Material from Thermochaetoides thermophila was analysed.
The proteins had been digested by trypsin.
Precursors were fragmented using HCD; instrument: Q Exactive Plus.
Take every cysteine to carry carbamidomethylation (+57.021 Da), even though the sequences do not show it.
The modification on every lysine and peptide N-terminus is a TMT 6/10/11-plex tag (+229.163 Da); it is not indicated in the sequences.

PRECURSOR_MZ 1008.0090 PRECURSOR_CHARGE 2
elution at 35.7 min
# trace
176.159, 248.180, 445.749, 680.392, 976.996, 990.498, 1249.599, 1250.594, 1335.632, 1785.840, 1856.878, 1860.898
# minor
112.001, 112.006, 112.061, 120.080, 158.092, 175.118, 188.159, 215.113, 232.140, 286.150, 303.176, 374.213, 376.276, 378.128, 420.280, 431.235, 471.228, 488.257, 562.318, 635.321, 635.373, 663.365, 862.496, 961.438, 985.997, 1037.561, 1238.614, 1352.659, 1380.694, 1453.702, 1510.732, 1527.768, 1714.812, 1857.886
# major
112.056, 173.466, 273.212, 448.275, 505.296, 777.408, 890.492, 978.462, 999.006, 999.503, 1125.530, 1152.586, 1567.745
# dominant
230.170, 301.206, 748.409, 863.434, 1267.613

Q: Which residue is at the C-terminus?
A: Arginine (R).

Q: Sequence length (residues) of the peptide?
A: Peptide length = 18 residues.

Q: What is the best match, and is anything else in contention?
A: AFGGTNIFDDLFGGAAGR (confident, 99%)

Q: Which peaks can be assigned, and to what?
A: 748.409: y8 | 863.434: y9 | 230.170: tag ion | 1267.613: b10 | 301.206: b1 | 999.503: parent-NH3++ | 777.408: b6 | 890.492: b7 | 1152.586: b9 | 448.275: b2 | 1125.530: y11 | 999.006: parent-H2O++ | 273.212: a1 | 1567.745: y16 | 505.296: b3 | 978.462: y10 | 488.257: y6 | 1380.694: b11 | 1714.812: y17 | 562.318: b4 | 420.280: a2 | 663.365: b5 | 1352.659: y13 | 175.118: y1 | 1037.561: b8 | 635.321: y7 | 1238.614: y12 | 862.496: a7 | 1510.732: y15 | 431.235: y5 | 1453.702: y14 | 378.128: int FDD | 120.080: imm F | 215.113: y2-NH3 | 635.373: a5 | 286.150: y3-NH3 | 158.092: y1-NH3 | 303.176: y3 | 232.140: y2 | 1527.768: b12 | 374.213: y4 | 471.228: y6-NH3 | 961.438: y10-NH3 | 1335.632: y13-NH3 | 1250.594: b10-NH3 | 1249.599: b10-H2O

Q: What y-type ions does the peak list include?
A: y1, y2, y3, y4, y5, y6, y7, y8, y9, y10, y11, y12, y13, y14, y15, y16 and y17.